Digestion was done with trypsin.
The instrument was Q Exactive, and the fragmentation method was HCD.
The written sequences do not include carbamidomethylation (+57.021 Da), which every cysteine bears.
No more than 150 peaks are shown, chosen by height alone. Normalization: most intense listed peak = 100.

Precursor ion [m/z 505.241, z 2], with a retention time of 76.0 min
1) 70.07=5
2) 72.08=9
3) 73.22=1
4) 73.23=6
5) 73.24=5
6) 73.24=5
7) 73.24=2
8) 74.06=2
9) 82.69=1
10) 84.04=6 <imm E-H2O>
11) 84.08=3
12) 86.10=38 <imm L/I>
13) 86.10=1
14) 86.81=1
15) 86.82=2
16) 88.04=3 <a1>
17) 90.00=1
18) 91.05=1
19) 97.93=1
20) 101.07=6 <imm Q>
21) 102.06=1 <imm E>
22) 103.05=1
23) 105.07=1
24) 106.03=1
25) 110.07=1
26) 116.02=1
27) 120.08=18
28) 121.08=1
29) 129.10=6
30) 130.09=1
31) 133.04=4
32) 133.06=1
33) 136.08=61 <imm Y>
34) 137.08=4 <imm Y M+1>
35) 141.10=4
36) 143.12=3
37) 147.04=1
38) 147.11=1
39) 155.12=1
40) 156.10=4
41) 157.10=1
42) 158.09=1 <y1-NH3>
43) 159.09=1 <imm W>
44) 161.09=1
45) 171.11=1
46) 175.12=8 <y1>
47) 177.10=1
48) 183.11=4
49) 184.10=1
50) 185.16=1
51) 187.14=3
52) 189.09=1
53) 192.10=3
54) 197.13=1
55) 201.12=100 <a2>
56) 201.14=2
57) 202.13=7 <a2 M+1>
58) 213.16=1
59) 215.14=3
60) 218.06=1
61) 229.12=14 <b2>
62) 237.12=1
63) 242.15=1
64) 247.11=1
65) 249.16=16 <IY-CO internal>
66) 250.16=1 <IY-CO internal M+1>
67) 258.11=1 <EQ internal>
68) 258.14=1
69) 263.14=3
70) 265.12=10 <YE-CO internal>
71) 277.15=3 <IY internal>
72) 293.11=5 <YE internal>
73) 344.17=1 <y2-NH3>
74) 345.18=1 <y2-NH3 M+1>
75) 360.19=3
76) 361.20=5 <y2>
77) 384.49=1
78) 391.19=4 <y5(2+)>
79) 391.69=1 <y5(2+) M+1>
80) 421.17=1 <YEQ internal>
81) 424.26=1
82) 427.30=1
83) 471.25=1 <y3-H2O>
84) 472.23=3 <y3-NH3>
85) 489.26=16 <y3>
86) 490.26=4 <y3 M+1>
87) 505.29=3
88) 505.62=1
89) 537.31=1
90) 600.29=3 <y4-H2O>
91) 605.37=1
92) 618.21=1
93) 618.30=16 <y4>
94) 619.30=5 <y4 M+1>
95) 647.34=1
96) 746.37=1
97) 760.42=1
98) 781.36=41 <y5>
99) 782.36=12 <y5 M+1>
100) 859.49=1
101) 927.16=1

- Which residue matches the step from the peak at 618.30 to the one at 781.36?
  That is a gap of 163.06, so it matches tyrosine (Y) (residue mass 163.06).

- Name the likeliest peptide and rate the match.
  DIYEQWR
Confidence: 0.99
Lower-ranked matches: none found